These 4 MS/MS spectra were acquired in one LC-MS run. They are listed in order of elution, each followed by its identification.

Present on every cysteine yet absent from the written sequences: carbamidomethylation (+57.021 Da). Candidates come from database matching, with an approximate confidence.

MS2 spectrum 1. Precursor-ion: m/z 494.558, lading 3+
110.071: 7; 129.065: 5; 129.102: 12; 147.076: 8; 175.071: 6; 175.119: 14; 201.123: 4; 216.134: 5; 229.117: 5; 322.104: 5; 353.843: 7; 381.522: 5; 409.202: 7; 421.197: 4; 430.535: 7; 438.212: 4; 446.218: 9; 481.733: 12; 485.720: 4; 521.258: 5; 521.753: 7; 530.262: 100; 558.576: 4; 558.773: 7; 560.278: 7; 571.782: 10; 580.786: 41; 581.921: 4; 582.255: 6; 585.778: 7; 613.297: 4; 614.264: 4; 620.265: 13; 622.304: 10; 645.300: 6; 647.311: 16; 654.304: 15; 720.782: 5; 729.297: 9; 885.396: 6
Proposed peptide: SSM[+15.9949]TPASSSSRPDR
Confidence in the match: 90%
Cleavages seen: 6 of 13
Fragment annotation:
530.26  y10^2
580.79  y11^2
654.30  y12^2
175.12  y1
481.73  y9^2
571.78  y11-H2O^2
622.30  y12-CH4SO^2
446.22  y8^2
147.08  a2
521.75  y10-NH3^2
645.30  y12-H2O^2
175.07  b2
521.26  y10-H2O^2
322.10  b3

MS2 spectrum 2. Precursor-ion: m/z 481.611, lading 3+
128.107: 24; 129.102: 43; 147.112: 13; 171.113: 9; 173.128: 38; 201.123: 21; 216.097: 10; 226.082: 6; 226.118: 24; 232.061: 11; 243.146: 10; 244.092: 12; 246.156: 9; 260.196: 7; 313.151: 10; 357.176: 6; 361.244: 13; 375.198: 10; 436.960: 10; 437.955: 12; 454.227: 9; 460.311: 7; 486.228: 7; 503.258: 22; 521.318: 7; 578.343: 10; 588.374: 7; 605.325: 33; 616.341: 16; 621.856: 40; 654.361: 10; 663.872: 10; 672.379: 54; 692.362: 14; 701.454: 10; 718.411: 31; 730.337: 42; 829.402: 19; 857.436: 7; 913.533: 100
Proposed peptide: VTSNKPDLQVTIK
Confidence in the match: 99%
Cleavages seen: 11 of 12
Fragment annotation:
913.53  y8
672.38  y12^2
129.10  y1-H2O
621.86  y11^2
173.13  a2
201.12  b2
361.24  y3
147.11  y1
243.15  int(NK)
663.87  y12-NH3^2
701.45  y6
578.34  y10^2
454.23  int(PDLQ)
260.20  y2
460.31  y4
521.32  y9^2
588.37  y5
357.18  int(DLQ)

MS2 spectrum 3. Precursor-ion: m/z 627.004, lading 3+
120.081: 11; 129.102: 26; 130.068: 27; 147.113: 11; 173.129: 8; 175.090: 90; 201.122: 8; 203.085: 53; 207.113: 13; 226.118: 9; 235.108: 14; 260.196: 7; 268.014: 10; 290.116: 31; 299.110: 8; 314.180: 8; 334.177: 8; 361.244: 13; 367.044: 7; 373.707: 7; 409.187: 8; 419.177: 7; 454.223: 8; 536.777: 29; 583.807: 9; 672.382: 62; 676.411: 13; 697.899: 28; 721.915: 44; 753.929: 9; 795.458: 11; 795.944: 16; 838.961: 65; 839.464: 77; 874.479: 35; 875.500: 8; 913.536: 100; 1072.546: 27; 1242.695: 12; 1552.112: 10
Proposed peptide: MASFVTSNKPDLQVTIK
Confidence in the match: 99%
Cleavages seen: 10 of 16
Fragment annotation:
913.54  y8
175.09  a2
839.46  y15^2 M+1
838.96  y15^2
672.38  y12^2
203.09  b2
721.92  y13^2
874.48  y16^2
290.12  b3
129.10  y1-H2O
235.11  int(SF)
207.11  int(SF-CO)
361.24  y3
1242.70  y11
147.11  y1
120.08  imm(F)
795.46  y14^2
334.18  int(SFV)
201.12  int(VT)
173.13  int(VT-CO)
260.20  y2
419.18  b4-H2O

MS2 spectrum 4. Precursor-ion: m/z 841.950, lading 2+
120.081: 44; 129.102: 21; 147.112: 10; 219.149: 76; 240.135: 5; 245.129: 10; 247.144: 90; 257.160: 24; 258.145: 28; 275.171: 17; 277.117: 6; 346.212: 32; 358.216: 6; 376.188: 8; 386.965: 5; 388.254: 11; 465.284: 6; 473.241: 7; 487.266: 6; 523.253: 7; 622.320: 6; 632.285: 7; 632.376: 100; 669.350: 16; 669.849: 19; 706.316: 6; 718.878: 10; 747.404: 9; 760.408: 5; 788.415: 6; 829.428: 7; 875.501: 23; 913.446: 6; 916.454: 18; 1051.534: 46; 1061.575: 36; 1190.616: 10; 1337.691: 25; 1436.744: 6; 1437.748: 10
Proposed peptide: FVVFEWKDPFIQK
Confidence in the match: 99%
Cleavages seen: 10 of 12
Fragment annotation:
632.38  y5
247.14  b2
219.15  a2
1051.53  b8
120.08  imm(F)
1061.58  y8
346.21  b3
258.15  y2-NH3
1337.69  y10
257.16  y2-H2O
875.50  y7
129.10  y1-H2O
669.85  y10^2 M+1
275.17  y2
669.35  y10^2
388.25  y3
245.13  int(PF)
1190.62  y9
147.11  y1
718.88  y11^2
1437.75  y11 M+1
747.40  y6
376.19  int(VFE)
473.24  int(DPFI)
277.12  int(FE)
1436.74  y11
622.32  b5

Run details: Species of origin: Homo sapiens. Fragmentation technique: HCD.